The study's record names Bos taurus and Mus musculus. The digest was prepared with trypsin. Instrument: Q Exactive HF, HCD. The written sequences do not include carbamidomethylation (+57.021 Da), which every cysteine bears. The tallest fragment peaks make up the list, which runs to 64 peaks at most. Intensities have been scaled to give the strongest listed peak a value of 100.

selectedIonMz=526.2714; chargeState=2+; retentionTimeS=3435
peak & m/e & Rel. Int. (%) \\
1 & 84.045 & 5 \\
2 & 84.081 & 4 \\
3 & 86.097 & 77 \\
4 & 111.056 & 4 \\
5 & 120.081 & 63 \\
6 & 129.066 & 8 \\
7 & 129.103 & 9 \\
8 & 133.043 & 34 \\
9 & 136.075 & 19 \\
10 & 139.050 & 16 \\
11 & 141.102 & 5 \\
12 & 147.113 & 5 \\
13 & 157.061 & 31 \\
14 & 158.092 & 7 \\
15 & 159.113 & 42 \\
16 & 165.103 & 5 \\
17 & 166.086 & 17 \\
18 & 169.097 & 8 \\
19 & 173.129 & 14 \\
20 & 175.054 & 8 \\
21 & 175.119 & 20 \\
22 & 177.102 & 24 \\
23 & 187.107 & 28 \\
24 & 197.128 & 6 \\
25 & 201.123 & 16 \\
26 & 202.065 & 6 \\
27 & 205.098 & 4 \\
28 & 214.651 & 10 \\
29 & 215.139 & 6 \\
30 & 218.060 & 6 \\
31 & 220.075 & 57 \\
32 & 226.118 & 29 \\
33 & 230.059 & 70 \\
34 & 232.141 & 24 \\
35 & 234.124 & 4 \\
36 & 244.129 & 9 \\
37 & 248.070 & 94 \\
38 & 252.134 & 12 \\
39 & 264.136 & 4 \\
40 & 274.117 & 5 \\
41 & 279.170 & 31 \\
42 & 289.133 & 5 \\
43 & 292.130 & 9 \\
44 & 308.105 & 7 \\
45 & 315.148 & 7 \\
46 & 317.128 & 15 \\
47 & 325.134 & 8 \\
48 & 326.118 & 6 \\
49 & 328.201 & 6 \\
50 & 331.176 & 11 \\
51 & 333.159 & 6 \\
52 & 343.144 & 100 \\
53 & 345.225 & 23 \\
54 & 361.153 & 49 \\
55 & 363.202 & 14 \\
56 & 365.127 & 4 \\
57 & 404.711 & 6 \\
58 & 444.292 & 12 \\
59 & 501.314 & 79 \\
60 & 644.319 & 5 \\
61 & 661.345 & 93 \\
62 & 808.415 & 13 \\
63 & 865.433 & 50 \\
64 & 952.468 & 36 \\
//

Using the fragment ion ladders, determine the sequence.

The precursor ion at m/z 526.2714 carries charge 2+, so its neutral mass is 1050.528 Da.

Starting from water plus a proton (19.018), the y series reads from the C-terminus:
y1 175.119: +156.101 = R
y2 232.141: +57.022 = G
y3 345.225: +113.084 = L/I
y4 444.292: +99.067 = V
y5 501.314: +57.022 = G
y6 661.345: +160.031 = C(+57.02)
y7 808.415: +147.070 = F
y8 865.433: +57.018 = G
y9 952.468: +87.035 = S
What remains between the final y ion and the whole peptide (MH+)? 99.07 = V

From a start of one proton (1.007), the b ions read from the N-terminal end:
b2 187.107: +186.100 = possibly S + V (order not shown)
b3 244.129: +57.022 = G

Sequence matched: VSGFCGVLGR (theoretical mass 1050.528 Da). The steps do not tell L from I, so the letters chosen there are not shown by the ladders.

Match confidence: 99%
Interpreted peaks: y1 (175.119) | y2 (232.141) | y3 (345.225) | y4 (444.292) | y5 (501.314) | y6 (661.345) | y6^2 (331.176) | y7 (808.415) | y7^2 (404.711) | y8 (865.433) | y9 (952.468) | b2 (187.107) | b3 (244.129) | y1-NH3 (158.092) | y3-NH3 (328.201) | y6-NH3 (644.319) | b2-H2O (169.097) | b3-H2O (226.118) | a2 (159.113) | int. GF-CO (177.102) | int. GF (205.098) | int. CG (218.060) | int. SGF-H2O (274.117) | int. SGF (292.130) | int. FC (308.105) | int. CGV (317.128) | int. GFC (365.127) | imm L/I (86.097) | imm F (120.081) | imm C(cam) (133.043)